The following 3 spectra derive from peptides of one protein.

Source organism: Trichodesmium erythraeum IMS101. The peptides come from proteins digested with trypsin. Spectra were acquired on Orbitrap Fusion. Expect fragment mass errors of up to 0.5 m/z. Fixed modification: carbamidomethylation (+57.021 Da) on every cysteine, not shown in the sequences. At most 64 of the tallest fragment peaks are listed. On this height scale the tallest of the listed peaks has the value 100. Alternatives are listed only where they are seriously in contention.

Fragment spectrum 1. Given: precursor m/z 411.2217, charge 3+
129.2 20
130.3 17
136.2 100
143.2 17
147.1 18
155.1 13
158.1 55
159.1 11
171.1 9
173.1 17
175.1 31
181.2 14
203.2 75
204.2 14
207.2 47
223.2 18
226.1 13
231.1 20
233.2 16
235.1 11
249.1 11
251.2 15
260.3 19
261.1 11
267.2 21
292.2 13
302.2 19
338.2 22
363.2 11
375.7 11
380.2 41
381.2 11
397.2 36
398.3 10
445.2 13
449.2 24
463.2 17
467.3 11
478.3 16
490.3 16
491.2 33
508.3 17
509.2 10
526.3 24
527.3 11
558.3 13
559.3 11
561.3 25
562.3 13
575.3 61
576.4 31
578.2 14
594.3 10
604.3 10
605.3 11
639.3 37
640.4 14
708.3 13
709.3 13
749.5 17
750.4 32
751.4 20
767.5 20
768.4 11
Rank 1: MVAYQLEHIK (almost certain, 99%)
Fragment ions:
| m/z | ion |
|---|---|
| 136.2 | imm(Y) |
| 203.2 | a2 |
| 575.3 | b5-H2O |
| 639.3 | y5 |
| 397.2 | y3 |
| 576.4 | b5-H2O isotope |
| 526.3 | y4 |
| 231.1 | b2 |
| 767.5 | y6 |
| 260.3 | y2 |
| 302.2 | b3 |
| 147.1 | y1 |
| 508.3 | y4-H2O |
| 640.4 | y5 isotope |
| 768.4 | y6 isotope |
| 527.3 | y4 isotope |
| 398.3 | y3 isotope |

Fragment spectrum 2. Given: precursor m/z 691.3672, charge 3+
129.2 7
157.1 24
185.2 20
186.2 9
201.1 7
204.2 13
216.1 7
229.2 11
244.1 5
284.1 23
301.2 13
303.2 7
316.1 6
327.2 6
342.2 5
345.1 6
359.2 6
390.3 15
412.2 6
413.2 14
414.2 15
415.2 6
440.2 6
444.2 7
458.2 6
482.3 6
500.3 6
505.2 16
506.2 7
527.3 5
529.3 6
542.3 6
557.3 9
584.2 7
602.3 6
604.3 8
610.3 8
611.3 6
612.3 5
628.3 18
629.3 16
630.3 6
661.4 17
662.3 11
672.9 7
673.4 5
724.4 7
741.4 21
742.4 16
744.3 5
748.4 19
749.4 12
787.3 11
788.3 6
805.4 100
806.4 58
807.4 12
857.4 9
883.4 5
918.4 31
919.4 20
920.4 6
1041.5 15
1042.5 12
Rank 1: AIVESQIGQDLLGSGVDSVGK (almost certain, 99%)
Fragment ions:
| m/z | ion |
|---|---|
| 805.4 | y9 |
| 806.4 | y9 isotope |
| 918.4 | y10 |
| 157.1 | a2 |
| 284.1 | b3 |
| 741.4 | b7 |
| 919.4 | y10 isotope |
| 185.2 | b2 |
| 748.4 | y8 |
| 628.3 | b6 |
| 661.4 | y7 |
| 505.2 | y5 |
| 1041.5 | b10 |
| 390.3 | y4 |
| 413.2 | b4 |
| 204.2 | y2 |
| 1042.5 | b10 isotope |
| 787.3 | y16 2+ or y9-H2O |
| 610.3 | b6-H2O |
| 604.3 | y6 |
| 129.2 | y1-H2O |
| 724.4 | b7-NH3 |
| 303.2 | y3 |
| 506.2 | y5 isotope |
| 482.3 | b5-H2O |
| 500.3 | b5 |

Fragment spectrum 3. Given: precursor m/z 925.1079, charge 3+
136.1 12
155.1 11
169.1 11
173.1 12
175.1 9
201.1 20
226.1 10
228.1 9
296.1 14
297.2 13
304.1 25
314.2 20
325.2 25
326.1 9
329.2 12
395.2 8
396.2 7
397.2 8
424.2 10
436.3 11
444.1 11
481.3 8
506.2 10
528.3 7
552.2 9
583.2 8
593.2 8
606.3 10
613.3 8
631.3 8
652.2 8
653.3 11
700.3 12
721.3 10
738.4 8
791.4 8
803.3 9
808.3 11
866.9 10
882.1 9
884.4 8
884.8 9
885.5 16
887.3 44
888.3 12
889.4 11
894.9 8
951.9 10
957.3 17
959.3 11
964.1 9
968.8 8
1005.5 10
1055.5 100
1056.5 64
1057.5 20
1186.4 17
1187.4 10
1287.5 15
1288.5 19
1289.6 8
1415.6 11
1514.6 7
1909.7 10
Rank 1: EALAGPVQVAYCVQTMPAPHFSDER (almost certain, 99%)
Fragment ions:
| m/z | ion |
|---|---|
| 1055.5 | y9 |
| 1056.5 | y9 isotope |
| 887.3 | y7 |
| 304.1 | y2 |
| 201.1 | b2 |
| 314.2 | b3 |
| 1186.4 | y10 |
| 1287.5 | y11 |
| 296.1 | b3-H2O |
| 888.3 | y7 isotope |
| 173.1 | a2 |
| 136.1 | imm(Y) |
| 444.1 | y7 2+ |
| 1415.6 | y12 |
| 653.3 | y5 |
| 506.2 | y4 |
| 1187.4 | y10 isotope |
| 175.1 | y1 |
| 882.1 | y24 3+ |
| 738.4 | a8 |
| 613.3 | y15 3+ |
| 1514.6 | y13 |
| 528.3 | y9 2+ |

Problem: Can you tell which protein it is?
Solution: Peptidase M16C associated (Tery_1179, Q116N7).

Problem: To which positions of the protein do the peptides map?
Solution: MVAYQLEHIK (31-40), AIVESQIGQDLLGSGVDSVGK (331-351), EALAGPVQVAYCVQTMPAPHFSDER (793-817).

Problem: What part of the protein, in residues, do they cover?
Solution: 56 of 987 residues; coverage 6%.